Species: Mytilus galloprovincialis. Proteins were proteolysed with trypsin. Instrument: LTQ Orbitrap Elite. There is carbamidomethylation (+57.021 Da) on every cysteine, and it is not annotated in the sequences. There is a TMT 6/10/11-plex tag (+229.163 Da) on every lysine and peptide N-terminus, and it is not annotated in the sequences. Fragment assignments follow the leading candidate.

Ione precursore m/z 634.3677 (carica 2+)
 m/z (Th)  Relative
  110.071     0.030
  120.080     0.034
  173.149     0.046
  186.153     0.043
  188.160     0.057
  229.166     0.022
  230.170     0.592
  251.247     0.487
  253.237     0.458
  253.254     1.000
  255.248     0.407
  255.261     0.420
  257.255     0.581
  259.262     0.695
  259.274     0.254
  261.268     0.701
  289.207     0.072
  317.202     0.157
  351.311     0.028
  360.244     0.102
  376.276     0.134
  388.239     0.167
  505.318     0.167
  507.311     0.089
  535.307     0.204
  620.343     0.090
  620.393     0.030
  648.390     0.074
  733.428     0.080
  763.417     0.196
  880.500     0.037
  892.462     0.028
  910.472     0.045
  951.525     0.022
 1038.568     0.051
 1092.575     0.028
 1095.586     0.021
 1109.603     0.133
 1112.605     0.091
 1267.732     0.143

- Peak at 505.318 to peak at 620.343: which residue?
  Subtraction gives 115.025, which matches the residue mass of aspartate (D) (115.027).

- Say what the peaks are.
  y1 +K 376.276, y2 +E 505.318, y3 +D 620.343, y4 +L 733.428, y5 +F 880.500, y6 +A 951.525, b1 +S 317.202, b2 +A 388.239, b3 +F 535.307, b4 +L 648.390, b5 +D 763.417, b6 +E 892.462, a1 289.207, a2 360.244, a3 507.311, a4 620.393, p 1267.732, imm. F 120.080, intact tag 230.170

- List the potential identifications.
  SAFLDEK
Estimated confidence: confident, 99%

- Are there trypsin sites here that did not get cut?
  None were missed.

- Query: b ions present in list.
  b1, b2, b3, b4, b5 and b6.

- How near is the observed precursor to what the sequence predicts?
  Calculation gives m/z 634.3686, hence an error of -1.3 ppm.